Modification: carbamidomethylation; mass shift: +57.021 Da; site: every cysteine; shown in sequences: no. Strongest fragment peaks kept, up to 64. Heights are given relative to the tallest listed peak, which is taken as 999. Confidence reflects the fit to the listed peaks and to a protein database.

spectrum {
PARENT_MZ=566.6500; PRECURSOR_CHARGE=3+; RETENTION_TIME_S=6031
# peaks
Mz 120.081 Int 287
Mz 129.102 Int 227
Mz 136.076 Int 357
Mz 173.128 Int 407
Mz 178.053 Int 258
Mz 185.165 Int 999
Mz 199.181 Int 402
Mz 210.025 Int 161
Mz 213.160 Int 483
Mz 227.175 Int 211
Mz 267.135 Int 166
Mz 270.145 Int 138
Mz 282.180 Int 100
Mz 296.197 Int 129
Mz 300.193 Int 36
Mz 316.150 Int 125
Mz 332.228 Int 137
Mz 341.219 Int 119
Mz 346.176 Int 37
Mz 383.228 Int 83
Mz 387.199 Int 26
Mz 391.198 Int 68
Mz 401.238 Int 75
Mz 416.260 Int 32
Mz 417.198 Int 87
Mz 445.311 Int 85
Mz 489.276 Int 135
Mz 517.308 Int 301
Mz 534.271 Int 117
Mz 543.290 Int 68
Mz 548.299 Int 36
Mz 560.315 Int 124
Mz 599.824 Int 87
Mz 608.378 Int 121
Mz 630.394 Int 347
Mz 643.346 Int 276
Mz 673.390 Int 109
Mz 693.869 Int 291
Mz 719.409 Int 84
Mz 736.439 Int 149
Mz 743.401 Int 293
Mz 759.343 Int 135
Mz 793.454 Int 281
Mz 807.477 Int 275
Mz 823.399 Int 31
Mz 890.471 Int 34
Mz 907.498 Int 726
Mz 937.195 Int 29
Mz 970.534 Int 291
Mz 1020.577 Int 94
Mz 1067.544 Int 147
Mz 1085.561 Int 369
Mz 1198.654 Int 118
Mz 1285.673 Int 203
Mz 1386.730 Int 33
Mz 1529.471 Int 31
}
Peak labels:
ion	m/z
y3+	332.228
y4+	445.311
y5+	608.378
y6+	736.439
y7+	807.477
y8+	970.534
y9+	1085.561
y9++	543.290
y10+	1198.654
y10++	599.824
y11+	1285.673
y11++	643.346
y12+	1386.730
y12++	693.869
y13++	743.401
b2+	213.160
y1-H2O+	129.102
y6-NH3+	719.409
y9-H2O+	1067.544
y9-H2O++	534.271
a2+	185.165
int VVT-H2O	282.180
int VVT	300.193
int SLD	316.150
int VTSL	401.238
int TSLD	417.198
immonium Y	136.076
Assignment: IVVTSLDYAQYIGKK - 0.90
Mods: none
Molecular formula: C79H128N18O23
Mass error: -6.9 ppm
Bonds covered: 11 of 14
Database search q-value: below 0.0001
Stretches of unproven order: I1-V2, G13-K15
Probably mixed in: LLNYLTLQR, charge 2, m/z 567.34; its peaks: b2+ 227.175, b3+ 341.219, y3+ 416.260, y4+ 517.308, y5+ 630.394, y6+ 793.454, y7+ 907.498

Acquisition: Organism(s): Caenorhabditis elegans. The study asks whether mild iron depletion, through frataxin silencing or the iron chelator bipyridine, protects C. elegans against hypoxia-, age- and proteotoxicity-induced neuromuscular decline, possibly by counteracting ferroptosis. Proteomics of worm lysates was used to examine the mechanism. Conditions of this sample: material: whole worms; extract: tryptic digest of worm lysate. The digest was prepared with trypsin. Measured on Q Exactive.